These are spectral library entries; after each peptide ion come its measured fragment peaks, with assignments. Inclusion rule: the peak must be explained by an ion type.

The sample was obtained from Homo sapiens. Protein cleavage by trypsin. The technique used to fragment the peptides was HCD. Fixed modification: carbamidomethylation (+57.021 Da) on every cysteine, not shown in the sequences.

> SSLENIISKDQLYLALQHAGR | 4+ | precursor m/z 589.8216
• (110.07 80) immonium H
• (129.07 199) internal-AG
• (136.08 451) immonium Y
• (147.08 307) a2
• (175.07 262) b2
• (175.12 121) y1
• (200.14 414) internal-NI-CO
• (215.14 207) internal-LE-CO
• (216.13 172) internal-SK
• (220.62 180) y4++
• (225.12 57) internal-LE-H2O
• (226.08 123) internal-EN-H2O
• (228.13 245) internal-NI
• (232.14 193) y2
• (242.15 138) internal-QL
• (243.13 221) internal-LE
• (244.09 327) internal-EN
• (249.16 228) internal-LY-CO
• (270.14 375) b3-H2O
• (276.14 60) y5-NH3++
• (277.16 71) internal-LY
• (303.18 272) y3
• (341.19 140) y6++
• (348.19 147) internal-YLA
• (357.18 393) internal-LEN
• (376.71 176) y7++
• (433.25 169) y8++
• (440.24 790) y4
• (470.26 77) internal-LENI
• (504.95 59) y13+++
• (514.78 219) y9++
• (533.96 144) y14+++
• (551.27 210) y5-NH3
• (568.30 594) y5
• (571.33 143) y10++
• (571.65 150) y15+++
• (571.99 294) y15+++ M+1
• (681.38 790) y6
• (692.87 122) y12++
• (693.37 140) y12++ M+1
• (752.42 1000) y7
• (757.41 128) b7
• (800.43 333) y14++
• (856.97 207) y15++
• (865.50 549) y8
• (961.53 67) y17-H2O++
• (1028.56 389) y9
Est. probability: 0.99

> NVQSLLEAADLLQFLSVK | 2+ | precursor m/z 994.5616
• (120.08 76) immonium F
• (130.09 57) y1-NH3
• (147.11 177) y1
• (186.12 709) a2
• (188.10 61) internal-QS-CO
• (198.09 123) internal-QS-H2O
• (214.12 365) b2
• (216.10 165) internal-QS
• (243.13 68) internal-LE
• (246.18 91) y2
• (311.17 142) internal-QSL-H2O
• (325.15 166) b3-NH3
• (329.18 125) internal-QSL
• (333.21 544) y3
• (342.18 727) b3
• (411.20 510) b4-H2O
• (429.21 373) b4
• (446.30 195) y4
• (514.30 107) a5
• (524.28 417) b5-H2O
• (542.29 172) b5
• (593.37 618) y5
• (638.35 138) b6-NH3
• (721.42 330) y6
• (834.52 174) y7
• (947.60 365) y8
• (1062.61 443) y9
• (1133.65 803) y10
• (1204.70 937) y11
• (1333.74 1000) y12
• (1446.84 672) y13
• (1646.94 182) y15
Est. probability: 0.99